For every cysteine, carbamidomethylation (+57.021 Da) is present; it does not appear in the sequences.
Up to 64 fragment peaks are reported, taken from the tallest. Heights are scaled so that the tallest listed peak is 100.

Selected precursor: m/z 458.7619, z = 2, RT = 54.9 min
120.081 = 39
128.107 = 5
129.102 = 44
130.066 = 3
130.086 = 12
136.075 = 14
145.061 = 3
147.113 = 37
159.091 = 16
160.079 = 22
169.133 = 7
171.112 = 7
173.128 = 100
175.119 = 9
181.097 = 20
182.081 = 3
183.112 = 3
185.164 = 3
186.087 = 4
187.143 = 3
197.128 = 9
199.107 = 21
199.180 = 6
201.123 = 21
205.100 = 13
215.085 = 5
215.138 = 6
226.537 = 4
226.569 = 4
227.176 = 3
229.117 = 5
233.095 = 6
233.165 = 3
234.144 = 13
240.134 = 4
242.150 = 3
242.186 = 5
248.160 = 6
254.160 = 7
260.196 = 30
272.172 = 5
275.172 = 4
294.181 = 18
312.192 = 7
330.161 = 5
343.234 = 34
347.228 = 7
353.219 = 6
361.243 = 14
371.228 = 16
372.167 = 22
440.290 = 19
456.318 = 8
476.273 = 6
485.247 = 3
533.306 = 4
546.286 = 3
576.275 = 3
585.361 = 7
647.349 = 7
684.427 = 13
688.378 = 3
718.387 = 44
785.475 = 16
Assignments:
y1+ +K 147.113
y3+ +PV 343.234
y4+ +L 456.318
y5+ +E 585.361
y6+ +V 684.427
y7+ +T 785.475
b2+ +MT 233.095
y1-H2O+ 129.102
y1-NH3+ 130.086
b2-H2O+ 215.085
a2+ 205.100
Proposed sequence: MTVELPVK
Conf.: 99%
PTMs: none | Molecular formula: C41H73N9O12S | Mass error: -0.8 ppm | Matched intensity: 24% | Bond coverage: 6 of 7 | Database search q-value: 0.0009 | Order not shown by the fragments: P6-V7

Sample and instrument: Taxon: Fervidobacterium pennivorans DSM 9078. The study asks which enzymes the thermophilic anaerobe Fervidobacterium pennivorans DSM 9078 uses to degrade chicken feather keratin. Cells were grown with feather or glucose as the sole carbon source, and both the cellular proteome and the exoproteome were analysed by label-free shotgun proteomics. Proteins were proteolysed with trypsin. The data come from Orbitrap Exploris 480.